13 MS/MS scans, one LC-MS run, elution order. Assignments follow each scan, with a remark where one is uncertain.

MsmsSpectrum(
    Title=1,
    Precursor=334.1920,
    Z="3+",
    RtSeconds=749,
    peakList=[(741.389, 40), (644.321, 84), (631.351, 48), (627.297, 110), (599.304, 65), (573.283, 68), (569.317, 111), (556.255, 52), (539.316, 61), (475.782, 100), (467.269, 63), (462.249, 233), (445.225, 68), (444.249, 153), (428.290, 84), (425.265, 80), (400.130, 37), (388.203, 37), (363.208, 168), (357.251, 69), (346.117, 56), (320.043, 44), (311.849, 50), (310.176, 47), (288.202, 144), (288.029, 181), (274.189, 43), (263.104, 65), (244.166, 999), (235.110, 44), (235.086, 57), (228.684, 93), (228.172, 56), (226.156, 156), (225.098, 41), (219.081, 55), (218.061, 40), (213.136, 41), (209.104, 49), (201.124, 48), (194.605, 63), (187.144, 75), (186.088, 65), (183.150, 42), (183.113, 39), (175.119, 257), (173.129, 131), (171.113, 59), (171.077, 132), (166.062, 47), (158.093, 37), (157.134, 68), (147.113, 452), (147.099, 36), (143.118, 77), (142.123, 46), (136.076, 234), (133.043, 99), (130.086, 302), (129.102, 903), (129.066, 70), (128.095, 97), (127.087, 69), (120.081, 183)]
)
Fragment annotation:
* 147.113 = y1 +K
* 244.166 = y2 +P
* 357.251 = y3 +I
* 428.290 = y4 +A
* 228.172 = b2 +KV
* 388.203 = b3 +C(cam)
* 194.605 = b3++
* 445.225 = b4 +G
* 573.283 = b5 +Q
* 644.321 = b6 +A
* 129.102 = y1-H2O
* 130.086 = y1-NH3
* 226.156 = y2-H2O
* 539.316 = y5-NH3
* 556.255 = b5-NH3
* 627.297 = b6-NH3
* 346.117 = C(cam)GQ internal
* 133.043 = Imm-C(cam)
Assignment: KVC(cam)GQAIPK
Match confidence: confident
Error: +0.6 ppm; Matched intensity: 49%; Bond coverage: 7 of 8; Observed mass: 999.554 Da

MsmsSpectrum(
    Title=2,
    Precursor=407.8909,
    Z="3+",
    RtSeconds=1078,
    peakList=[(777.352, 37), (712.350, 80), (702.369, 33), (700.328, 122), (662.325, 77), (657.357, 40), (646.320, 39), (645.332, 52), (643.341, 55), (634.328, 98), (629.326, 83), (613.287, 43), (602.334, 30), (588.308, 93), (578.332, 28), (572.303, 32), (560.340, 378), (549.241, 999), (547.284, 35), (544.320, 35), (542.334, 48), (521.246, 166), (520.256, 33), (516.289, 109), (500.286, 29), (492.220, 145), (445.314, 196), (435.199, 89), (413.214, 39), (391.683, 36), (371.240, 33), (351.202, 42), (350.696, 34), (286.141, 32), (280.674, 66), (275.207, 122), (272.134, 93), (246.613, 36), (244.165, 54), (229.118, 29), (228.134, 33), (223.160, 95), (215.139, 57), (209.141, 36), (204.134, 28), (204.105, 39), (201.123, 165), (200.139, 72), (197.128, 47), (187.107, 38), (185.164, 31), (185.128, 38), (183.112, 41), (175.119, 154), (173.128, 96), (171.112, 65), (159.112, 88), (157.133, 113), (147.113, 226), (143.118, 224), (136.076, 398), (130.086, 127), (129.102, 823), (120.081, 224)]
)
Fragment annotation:
* 147.113 = y1 +K
* 275.207 = y2 +K
* 445.314 = y4 +GL
* 223.160 = y4++
* 560.340 = y5 +D
* 280.674 = y5++
* 272.134 = b2 +RD
* 435.199 = b3 +Y
* 492.220 = b4 +G
* 246.613 = b4++
* 549.241 = b5 +G
* 662.325 = b6 +I
* 777.352 = b7 +D
* 129.102 = y1-H2O
* 130.086 = y1-NH3
* 542.334 = y5-H2O
* 521.246 = a5
* 634.328 = a6
* 143.118 = GI-CO internal
* 171.112 = GI internal
* 201.123 = ID-CO internal
* 228.134 = GGI internal
* 229.118 = ID internal
* 286.141 = GID internal
* 136.076 = Imm-Y
Assignment: RDYGGIDGLKK
Match confidence: confident
Error: -0.4 ppm; Matched intensity: 67%; Bond coverage: 8 of 10; Observed mass: 1220.651 Da

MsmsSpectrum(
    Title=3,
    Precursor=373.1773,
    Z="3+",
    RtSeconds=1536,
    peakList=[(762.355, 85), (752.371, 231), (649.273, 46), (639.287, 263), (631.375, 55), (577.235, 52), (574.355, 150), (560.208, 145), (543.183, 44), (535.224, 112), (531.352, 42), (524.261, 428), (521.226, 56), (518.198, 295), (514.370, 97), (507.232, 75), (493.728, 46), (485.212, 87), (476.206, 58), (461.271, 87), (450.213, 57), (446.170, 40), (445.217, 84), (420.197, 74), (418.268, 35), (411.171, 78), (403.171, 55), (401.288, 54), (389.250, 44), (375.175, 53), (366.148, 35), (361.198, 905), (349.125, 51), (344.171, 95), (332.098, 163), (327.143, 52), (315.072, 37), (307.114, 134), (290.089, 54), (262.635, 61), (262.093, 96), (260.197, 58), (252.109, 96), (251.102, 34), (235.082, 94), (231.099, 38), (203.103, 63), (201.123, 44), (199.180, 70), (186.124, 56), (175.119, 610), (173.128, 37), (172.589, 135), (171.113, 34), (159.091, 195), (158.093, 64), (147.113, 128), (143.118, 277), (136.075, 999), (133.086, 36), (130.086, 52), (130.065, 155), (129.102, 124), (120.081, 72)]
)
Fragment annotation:
* 175.119 = y1 +R
* 361.198 = y2 +W
* 524.261 = y3 +Y
* 262.635 = y3++
* 639.287 = y4 +D
* 752.371 = y5 +L
* 445.217 = y6++ +H
* 366.148 = b3 +NNH
* 158.093 = y1-NH3
* 344.171 = y2-NH3
* 172.589 = y2-NH3++
* 507.232 = y3-NH3
* 493.728 = y7-NH3++
* 349.125 = b3-NH3
* 577.235 = b5-NH3
* 252.109 = NH internal
* 136.075 = Imm-Y
* 159.091 = Imm-W
Assignment: NNHLDYWR
Match confidence: confident
Error: -0.0 ppm; Matched intensity: 54%; Bond coverage: 6 of 7; Observed mass: 1116.510 Da

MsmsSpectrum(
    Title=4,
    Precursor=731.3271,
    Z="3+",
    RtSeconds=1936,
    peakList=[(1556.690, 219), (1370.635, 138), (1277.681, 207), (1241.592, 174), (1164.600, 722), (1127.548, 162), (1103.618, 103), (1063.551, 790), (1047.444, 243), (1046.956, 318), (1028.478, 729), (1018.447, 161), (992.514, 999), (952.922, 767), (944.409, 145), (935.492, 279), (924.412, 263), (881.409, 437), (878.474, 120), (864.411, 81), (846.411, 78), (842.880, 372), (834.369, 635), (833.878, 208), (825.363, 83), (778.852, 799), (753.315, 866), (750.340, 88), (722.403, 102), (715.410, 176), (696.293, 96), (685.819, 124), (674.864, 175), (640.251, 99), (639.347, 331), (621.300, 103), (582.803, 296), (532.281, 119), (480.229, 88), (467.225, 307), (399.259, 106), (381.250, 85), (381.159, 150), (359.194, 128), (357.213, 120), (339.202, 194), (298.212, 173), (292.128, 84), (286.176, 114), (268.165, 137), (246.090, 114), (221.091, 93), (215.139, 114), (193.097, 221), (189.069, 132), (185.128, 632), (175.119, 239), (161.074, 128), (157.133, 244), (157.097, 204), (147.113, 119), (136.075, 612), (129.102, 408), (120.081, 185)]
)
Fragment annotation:
* 175.119 = y1 +R
* 467.225 = y3 +YE
* 696.293 = y5 +ND
* 753.315 = y6 +G
* 881.409 = y7 +K
* 1028.478 = y8 +F
* 1127.548 = y9 +V
* 1241.592 = y10 +N
* 621.300 = y10++
* 1370.635 = y11 +E
* 685.819 = y11++
* 750.340 = y12++ +E
* 1556.690 = y13 +G
* 778.852 = y13++
* 842.880 = y14++ +Q
* 924.412 = y15++ +Y
* 952.922 = y16++ +G
* 1018.447 = y17++ +M
* 1046.956 = y18++ +G
* 157.097 = b2 +VG
* 833.878 = y14-H2O++
* 834.369 = y14-NH3++
* 944.409 = y16-NH3++
* 129.102 = a2
* 161.074 = GM-CO internal
* 189.069 = GM internal
* 193.097 = GY-CO internal
* 221.091 = GY internal
* 246.090 = GMG internal
* 292.128 = YQ internal
* 120.081 = Imm-F
* 136.075 = Imm-Y
Assignment: VGMGYQGEENVFKGNDYER
Match confidence: confident
Error: -2.1 ppm; Matched intensity: 56%; Bond coverage: 16 of 18; Observed mass: 2190.959 Da

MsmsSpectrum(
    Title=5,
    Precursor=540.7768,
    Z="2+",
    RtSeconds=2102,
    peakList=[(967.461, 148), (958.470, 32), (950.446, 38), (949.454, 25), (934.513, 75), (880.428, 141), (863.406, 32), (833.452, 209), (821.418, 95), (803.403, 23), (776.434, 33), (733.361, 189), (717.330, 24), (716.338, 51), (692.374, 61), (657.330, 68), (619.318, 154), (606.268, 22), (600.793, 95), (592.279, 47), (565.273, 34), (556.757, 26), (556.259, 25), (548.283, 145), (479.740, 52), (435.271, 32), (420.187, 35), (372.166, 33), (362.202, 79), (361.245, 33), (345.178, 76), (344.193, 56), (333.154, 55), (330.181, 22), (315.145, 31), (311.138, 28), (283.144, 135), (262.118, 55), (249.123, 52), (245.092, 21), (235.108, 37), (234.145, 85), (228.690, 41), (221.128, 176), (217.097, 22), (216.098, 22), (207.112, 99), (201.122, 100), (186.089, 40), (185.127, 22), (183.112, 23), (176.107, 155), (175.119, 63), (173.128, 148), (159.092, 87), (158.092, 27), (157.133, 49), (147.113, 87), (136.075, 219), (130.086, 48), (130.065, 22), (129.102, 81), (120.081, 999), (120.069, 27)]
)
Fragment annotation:
* 147.113 = y1 +K
* 234.145 = y2 +S
* 362.202 = y3 +Q
* 548.283 = y4 +W
* 619.318 = y5 +A
* 733.361 = y6 +N
* 880.428 = y7 +F
* 967.461 = y8 +S
* 201.122 = b2 +LS
* 129.102 = y1-H2O
* 130.086 = y1-NH3
* 344.193 = y3-H2O
* 345.178 = y3-NH3
* 716.338 = y6-NH3
* 863.406 = y7-NH3
* 949.454 = y8-H2O
* 183.112 = b2-H2O
* 330.181 = b3-H2O
* 173.128 = a2
* 207.112 = SF-CO internal
* 216.098 = QS internal
* 217.097 = SF-H2O internal
* 235.108 = SF internal
* 262.118 = FN internal
* 315.145 = WQ internal
* 333.154 = FNA internal
* 372.166 = NAW internal
* 420.187 = SFNA internal
* 120.081 = Imm-F
* 159.092 = Imm-W
Assignment: LSFNAWQSK
Match confidence: confident
Error: -0.9 ppm; Matched intensity: 60%; Bond coverage: 8 of 8; Observed mass: 1079.539 Da

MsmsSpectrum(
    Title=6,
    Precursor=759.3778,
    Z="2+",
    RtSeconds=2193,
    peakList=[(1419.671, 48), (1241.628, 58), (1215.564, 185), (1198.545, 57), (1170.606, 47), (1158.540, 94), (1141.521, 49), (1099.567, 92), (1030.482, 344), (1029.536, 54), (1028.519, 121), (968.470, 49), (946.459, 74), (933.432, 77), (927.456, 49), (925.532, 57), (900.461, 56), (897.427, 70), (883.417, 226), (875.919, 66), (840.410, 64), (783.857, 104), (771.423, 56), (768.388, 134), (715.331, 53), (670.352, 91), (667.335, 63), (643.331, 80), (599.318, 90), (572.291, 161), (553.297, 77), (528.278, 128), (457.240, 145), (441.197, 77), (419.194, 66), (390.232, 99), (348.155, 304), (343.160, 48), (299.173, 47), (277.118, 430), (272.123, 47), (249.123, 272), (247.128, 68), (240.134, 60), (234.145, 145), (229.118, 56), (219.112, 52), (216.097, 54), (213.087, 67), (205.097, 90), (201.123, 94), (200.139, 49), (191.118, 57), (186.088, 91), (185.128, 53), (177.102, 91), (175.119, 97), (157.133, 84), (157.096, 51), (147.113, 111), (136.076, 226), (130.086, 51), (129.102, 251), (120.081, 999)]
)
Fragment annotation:
* 247.128 = y2 +DI
* 572.291 = y5 +PDL
* 643.331 = y6 +A
* 771.423 = y7 +K
* 900.461 = y8 +E
* 1028.519 = y10 +GA
* 1099.567 = y11 +A
* 1170.606 = y12 +A
* 1241.628 = y13 +A
* 277.118 = b2 +FE
* 348.155 = b3 +A
* 419.194 = b4 +A
* 946.459 = b10
* 1158.540 = b12 +PD
* 229.118 = y2-H2O
* 1141.521 = b12-NH3
* 249.123 = a2
* 200.139 = KA internal
* 213.087 = PD internal
* 272.123 = EAA internal
* 343.160 = EAAA internal
* 441.197 = PDLD internal
* 120.081 = Imm-F
Assignment: FEAAAGAEKAPDLDI
Match confidence: possible
Other contenders: FEAAAGAEKAPDLDL - possible
These differ only by I and L, which have the same mass.
Observed mass: 1516.741 Da

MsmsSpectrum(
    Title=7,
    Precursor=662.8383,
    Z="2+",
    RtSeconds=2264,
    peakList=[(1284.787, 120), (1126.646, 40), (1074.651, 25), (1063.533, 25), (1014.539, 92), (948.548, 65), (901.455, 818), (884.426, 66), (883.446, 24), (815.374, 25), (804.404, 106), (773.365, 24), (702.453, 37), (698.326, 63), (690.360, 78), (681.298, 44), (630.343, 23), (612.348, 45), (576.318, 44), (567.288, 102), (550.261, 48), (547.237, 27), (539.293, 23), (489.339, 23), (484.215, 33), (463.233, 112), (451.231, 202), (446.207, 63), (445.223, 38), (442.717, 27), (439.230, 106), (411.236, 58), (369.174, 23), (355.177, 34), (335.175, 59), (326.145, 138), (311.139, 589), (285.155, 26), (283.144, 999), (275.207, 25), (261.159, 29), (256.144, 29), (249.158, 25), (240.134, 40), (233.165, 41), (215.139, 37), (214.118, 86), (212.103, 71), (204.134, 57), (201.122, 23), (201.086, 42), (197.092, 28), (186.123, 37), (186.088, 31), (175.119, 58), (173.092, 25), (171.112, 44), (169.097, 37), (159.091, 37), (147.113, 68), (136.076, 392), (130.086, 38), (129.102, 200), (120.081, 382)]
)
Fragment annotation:
* 147.113 = y1 +K
* 204.134 = y2 +G
* 335.175 = y3 +M
* 463.233 = y4 +Q
* 576.318 = y5 +I
* 690.360 = y6 +N
* 804.404 = y7 +N
* 901.455 = y8 +P
* 451.231 = y8++
* 1014.539 = y9 +I
* 311.139 = b2 +FY
* 129.102 = y1-H2O
* 130.086 = y1-NH3
* 186.123 = y2-H2O
* 445.223 = y4-H2O
* 446.207 = y4-NH3
* 884.426 = y8-NH3
* 442.717 = y8-NH3++
* 283.144 = a2
* 212.103 = PN internal
* 326.145 = PNN internal
* 439.230 = IPNN internal
* 567.288 = PNNIQ internal
* 698.326 = PNNIQM internal
* 120.081 = Imm-F
* 136.076 = Imm-Y
Assignment: FYIPNNIQMGK
Match confidence: confident
Error: -1.9 ppm; Matched intensity: 78%; Bond coverage: 9 of 10; Observed mass: 1323.662 Da

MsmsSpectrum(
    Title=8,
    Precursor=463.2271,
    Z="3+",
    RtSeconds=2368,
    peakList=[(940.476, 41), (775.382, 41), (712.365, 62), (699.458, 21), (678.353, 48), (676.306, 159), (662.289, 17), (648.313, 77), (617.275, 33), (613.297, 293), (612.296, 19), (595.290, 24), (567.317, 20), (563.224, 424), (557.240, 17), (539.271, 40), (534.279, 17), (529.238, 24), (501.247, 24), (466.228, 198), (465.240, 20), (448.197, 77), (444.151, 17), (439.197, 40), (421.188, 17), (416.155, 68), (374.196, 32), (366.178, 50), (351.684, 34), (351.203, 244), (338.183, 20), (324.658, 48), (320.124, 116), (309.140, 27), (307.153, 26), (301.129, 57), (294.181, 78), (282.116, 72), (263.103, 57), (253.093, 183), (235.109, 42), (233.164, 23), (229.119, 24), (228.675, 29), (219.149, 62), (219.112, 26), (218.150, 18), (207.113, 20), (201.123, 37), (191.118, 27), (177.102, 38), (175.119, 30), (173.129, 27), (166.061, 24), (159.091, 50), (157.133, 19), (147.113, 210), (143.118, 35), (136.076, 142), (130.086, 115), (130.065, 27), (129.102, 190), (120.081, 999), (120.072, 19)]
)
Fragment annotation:
* 147.113 = y1 +K
* 294.181 = y2 +F
* 351.203 = y3 +G
* 466.228 = y4 +D
* 613.297 = y5 +F
* 307.153 = y5++
* 712.365 = y6 +V
* 940.476 = y8 +DI
* 539.271 = y9++ +H
* 448.197 = b3 +FYH
* 563.224 = b4 +D
* 282.116 = b4++
* 676.306 = b5 +I
* 775.382 = b6 +V
* 129.102 = y1-H2O
* 130.086 = y1-NH3
* 595.290 = y5-H2O
* 648.313 = a5
* 201.123 = DI-CO internal
* 229.119 = DI internal
* 235.109 = FD-CO internal
* 253.093 = HD internal
* 263.103 = FD internal
* 301.129 = YH internal
* 320.124 = FDG internal
* 366.178 = HDI internal
* 416.155 = YHD internal
* 529.238 = YHDI internal
* 120.081 = Imm-F
* 136.076 = Imm-Y
Assignment: FYHDIVFDGFK
Match confidence: confident
Error: -1.0 ppm; Matched intensity: 82%; Bond coverage: 9 of 10; Observed mass: 1386.659 Da

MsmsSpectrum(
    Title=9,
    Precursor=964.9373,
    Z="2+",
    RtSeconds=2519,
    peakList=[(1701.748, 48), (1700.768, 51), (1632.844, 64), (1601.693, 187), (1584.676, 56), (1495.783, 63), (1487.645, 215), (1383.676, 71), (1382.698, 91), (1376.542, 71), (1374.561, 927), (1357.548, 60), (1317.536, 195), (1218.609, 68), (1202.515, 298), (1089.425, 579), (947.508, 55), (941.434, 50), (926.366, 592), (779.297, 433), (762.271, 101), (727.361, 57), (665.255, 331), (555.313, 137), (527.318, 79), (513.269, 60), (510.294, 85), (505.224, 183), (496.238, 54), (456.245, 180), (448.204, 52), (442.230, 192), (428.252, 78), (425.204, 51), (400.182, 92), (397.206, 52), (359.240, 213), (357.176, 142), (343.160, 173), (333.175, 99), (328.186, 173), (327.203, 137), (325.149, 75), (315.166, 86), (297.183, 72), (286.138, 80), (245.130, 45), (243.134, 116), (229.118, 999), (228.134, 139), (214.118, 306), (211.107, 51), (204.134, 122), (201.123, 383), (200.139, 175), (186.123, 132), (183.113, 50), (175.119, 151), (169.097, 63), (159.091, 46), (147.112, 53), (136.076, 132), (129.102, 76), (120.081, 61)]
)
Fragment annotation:
* 147.112 = y1 +K
* 204.134 = y2 +G
* 333.175 = y3 +E
* 448.204 = y4 +D
* 505.224 = y5 +G
* 665.255 = y6 +C(cam)
* 779.297 = y7 +N
* 926.366 = y8 +F
* 1089.425 = y9 +Y
* 1202.515 = y10 +L
* 1317.536 = y11 +D
* 1374.561 = y12 +G
* 1487.645 = y13 +L
* 1601.693 = y14 +N
* 1700.768 = y15 +V
* 229.118 = b2 +VE
* 328.186 = b3 +V
* 442.230 = b4 +N
* 555.313 = b5 +L
* 727.361 = b7 +GD
* 129.102 = y1-H2O
* 186.123 = y2-H2O
* 315.166 = y3-H2O
* 762.271 = y7-NH3
* 1584.676 = y14-NH3
* 211.107 = b2-H2O
* 425.204 = b4-NH3
* 201.123 = a2
* 527.318 = a5
* 200.139 = NL-CO internal
* 214.118 = VN internal
* 228.134 = NL internal
* 286.138 = LGD internal
* 325.149 = EVN-H2O internal
* 327.203 = VNL internal
* 343.160 = EVN internal
* 400.182 = NLGD internal
* 456.245 = EVNL internal
* 120.081 = Imm-F
* 136.076 = Imm-Y
Assignment: VEVNLGDLYFNC(cam)GDEGK
Match confidence: confident
Error: -1.1 ppm; Matched intensity: 82%; Bond coverage: 15 of 16; Observed mass: 1927.860 Da

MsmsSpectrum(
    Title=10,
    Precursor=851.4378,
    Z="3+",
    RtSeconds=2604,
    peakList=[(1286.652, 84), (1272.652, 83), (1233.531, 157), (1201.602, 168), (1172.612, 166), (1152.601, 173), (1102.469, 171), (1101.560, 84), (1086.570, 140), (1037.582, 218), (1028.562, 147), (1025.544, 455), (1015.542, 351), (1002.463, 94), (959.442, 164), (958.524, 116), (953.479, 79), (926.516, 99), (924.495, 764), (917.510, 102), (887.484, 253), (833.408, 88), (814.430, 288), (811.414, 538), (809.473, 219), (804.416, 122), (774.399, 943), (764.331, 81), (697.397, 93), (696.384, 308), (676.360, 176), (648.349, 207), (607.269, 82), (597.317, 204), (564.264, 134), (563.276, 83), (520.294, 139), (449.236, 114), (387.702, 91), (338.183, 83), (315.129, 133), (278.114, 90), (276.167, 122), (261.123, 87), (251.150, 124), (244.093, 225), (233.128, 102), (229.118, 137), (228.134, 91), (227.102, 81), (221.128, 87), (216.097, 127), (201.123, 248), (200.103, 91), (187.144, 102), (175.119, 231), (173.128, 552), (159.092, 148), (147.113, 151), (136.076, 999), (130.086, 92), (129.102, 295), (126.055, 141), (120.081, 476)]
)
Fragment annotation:
* 147.113 = y1 +K
* 449.236 = y4 +SSQ
* 564.264 = y5 +D
* 774.399 = y7 +PL
* 387.702 = y7++
* 887.484 = y8 +L
* 958.524 = y9 +A
* 1015.542 = y10 +G
* 1086.570 = y11 +A
* 1201.602 = y12 +D
* 1272.652 = y13 +A
* 251.150 = b2 +HL
* 597.317 = b5 +FAQ
* 696.384 = b6 +V
* 809.473 = b7 +L
* 924.495 = b8 +D
* 1037.582 = b9 +I
* 1152.601 = b10 +D
* 676.360 = b12++ +QA
* 833.408 = b16++
* 129.102 = y1-H2O
* 130.086 = y1-NH3
* 200.103 = AQ internal
* 201.123 = LD-CO internal
* 216.097 = SQ internal
* 228.134 = QV internal
* 229.118 = LD internal
* 244.093 = DQ internal
* 315.129 = DQA internal
* 120.081 = Imm-F
Assignment: HLFAQVLDIDQADAGALPLDSSQK
Match confidence: confident
Error: -0.1 ppm; Matched intensity: 52%; Bond coverage: 17 of 23; Observed mass: 2551.292 Da

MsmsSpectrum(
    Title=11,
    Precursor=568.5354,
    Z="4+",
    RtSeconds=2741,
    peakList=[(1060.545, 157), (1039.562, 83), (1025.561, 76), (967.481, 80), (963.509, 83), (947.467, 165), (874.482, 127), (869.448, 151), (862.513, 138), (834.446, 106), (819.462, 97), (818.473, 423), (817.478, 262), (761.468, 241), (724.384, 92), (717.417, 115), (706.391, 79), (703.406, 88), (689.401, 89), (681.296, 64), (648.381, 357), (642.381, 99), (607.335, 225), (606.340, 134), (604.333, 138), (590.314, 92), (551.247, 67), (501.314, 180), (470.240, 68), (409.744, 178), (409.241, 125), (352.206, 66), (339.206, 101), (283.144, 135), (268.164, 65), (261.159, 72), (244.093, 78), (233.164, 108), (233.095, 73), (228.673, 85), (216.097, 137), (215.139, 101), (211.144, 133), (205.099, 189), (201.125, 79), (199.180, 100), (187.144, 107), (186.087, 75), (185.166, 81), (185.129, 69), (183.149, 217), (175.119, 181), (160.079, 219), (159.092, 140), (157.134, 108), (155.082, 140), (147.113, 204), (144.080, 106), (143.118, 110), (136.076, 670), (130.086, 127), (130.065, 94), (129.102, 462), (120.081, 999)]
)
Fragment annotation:
* 147.113 = y1 +K
* 590.314 = y5
* 352.206 = y6++ +L
* 947.467 = y8 +ED
* 1060.545 = y9 +L
* 233.095 = b2 +MT
* 129.102 = y1-H2O
* 130.086 = y1-NH3
* 205.099 = a2
* 120.081 = Imm-F
Assignment: MTNEEAFKFILEDLDKAEK
Match confidence: probable
Error: -0.7 ppm; Matched intensity: 25%; Bond coverage: 6 of 18; Observed mass: 2270.112 Da

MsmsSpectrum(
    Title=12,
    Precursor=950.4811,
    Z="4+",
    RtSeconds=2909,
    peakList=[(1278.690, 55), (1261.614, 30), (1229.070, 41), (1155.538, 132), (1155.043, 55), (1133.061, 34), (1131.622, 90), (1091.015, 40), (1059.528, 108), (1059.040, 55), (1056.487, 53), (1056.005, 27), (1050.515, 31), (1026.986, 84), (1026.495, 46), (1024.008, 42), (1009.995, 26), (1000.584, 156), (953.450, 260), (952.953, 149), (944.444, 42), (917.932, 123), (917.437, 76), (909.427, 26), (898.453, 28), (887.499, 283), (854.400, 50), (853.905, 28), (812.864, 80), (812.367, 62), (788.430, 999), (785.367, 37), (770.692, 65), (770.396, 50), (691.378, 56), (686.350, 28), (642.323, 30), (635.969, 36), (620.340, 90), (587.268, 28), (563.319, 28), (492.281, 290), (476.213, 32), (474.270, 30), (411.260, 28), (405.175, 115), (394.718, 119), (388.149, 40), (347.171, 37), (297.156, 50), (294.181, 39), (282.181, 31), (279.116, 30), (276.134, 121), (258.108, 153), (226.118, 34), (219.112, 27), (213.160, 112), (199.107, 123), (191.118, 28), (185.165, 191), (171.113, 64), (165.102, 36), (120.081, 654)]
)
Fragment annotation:
* 294.181 = y2 +FK
* 492.281 = y4 +PT
* 563.319 = y5 +A
* 620.340 = y6 +G
* 691.378 = y7 +A
* 788.430 = y8 +P
* 394.718 = y8++
* 887.499 = y9 +V
* 1000.584 = y10 +I
* 1131.622 = y11 +M
* 1278.690 = y12 +F
* 213.160 = b2 +VL
* 411.260 = b4 +PT
* 770.396 = b7 +PMM
* 474.270 = y4-H2O
* 1050.515 = b21-NH3++
* 185.165 = a2
* 171.113 = PT-CO internal
* 191.118 = AF-CO internal
* 199.107 = PT internal
* 219.112 = AF internal
* 226.118 = PAG internal
* 258.108 = QE internal
* 276.134 = FQ internal
* 279.116 = FM internal
* 282.181 = API internal
* 297.156 = PAGA internal
* 347.171 = AFQ internal
* 405.175 = FQE internal
* 476.213 = AFQE internal
* 587.268 = PMMNI internal
* 686.350 = PIAFQE internal
* 120.081 = Imm-F
Assignment: VLPTPMMNIINGGSHSDAPIAFQEFMIVPAGAPTFK
Match confidence: probable
Error: -0.8 ppm; Matched intensity: 68%; Bond coverage: 13 of 35; Observed mass: 3797.895 Da

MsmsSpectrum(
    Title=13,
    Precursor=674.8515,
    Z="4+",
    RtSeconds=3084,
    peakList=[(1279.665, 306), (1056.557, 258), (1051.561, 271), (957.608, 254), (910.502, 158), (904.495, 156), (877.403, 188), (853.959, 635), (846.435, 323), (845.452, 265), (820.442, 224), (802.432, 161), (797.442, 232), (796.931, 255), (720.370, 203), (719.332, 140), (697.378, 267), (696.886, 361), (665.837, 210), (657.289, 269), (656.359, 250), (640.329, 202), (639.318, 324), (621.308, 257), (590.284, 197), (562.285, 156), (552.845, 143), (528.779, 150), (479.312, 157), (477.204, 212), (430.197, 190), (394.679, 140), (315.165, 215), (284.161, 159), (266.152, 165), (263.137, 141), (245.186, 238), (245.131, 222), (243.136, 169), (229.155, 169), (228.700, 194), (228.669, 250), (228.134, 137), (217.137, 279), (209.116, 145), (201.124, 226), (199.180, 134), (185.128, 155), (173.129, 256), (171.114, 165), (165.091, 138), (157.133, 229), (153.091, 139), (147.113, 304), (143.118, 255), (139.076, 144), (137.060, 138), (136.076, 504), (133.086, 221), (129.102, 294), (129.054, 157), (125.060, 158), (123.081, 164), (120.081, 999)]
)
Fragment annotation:
* 147.113 = y1 +K
* 904.495 = y7
* 1051.561 = y8 +F
* 1279.665 = y10 +EV
* 640.329 = y10++
* 696.886 = y11++ +I
* 796.931 = y13++ +SL
* 853.959 = y14++ +N
* 910.502 = y15++ +I
* 477.204 = b4
* 590.284 = b5 +L
* 719.332 = b6 +E
* 877.403 = b8 +SA
* 129.102 = y1-H2O
* 845.452 = y14-NH3++
* 315.165 = INS internal
* 120.081 = Imm-F
* 136.076 = Imm-Y
Assignment: M(ox)LTDLESAINSLIEVFHKYSLEK
Match confidence: confident
Error: -0.4 ppm; Matched intensity: 38%; Bond coverage: 11 of 22; Taxon: Sus scrofa; Observed mass: 2695.377 Da

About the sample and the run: The proteins were cleaved with trypsin. The fragmentation method was HCD, and the measurements were made on Q Exactive HF.